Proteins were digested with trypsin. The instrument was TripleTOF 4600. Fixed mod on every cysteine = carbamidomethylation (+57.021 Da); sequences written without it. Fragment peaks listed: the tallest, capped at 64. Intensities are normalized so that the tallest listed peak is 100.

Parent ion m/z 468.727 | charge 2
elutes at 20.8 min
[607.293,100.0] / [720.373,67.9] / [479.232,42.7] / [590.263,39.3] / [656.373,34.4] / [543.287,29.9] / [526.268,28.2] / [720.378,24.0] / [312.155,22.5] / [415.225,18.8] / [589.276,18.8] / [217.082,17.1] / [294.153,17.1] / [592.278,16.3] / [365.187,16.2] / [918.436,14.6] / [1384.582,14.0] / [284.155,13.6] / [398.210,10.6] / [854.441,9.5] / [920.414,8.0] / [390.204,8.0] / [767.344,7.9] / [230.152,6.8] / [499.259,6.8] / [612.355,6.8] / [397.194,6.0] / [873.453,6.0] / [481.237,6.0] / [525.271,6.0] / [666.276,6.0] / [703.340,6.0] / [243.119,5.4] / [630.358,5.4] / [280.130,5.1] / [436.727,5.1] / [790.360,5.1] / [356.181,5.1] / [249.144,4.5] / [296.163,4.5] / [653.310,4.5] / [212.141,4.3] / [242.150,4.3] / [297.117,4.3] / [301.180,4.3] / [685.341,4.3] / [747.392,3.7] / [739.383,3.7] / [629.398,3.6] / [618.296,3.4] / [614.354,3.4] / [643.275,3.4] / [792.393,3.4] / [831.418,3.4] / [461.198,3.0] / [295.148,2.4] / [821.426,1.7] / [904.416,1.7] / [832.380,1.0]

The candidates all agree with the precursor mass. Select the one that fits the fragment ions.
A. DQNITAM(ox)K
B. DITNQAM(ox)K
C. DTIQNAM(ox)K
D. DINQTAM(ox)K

DTIQNAM(ox)K, labeled C. Matches (b and y ions) = 3 for A, 4 for B, 7 for C and 3 for D.

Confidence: 99%
Assignments: 294.153 -> y2, 365.187 -> y3, 479.232 -> y4, 607.293 -> y5, 720.373 -> y6, 821.426 -> y7, 217.082 -> b2, 790.360 -> b7, 230.152 -> y2-CH4SO, 590.263 -> y5-NH3, 656.373 -> y6-CH4SO, 703.340 -> y6-NH3, 312.155 -> b3-H2O, 436.727 -> parent-CH4SO²⁺, 242.150 -> internal IQ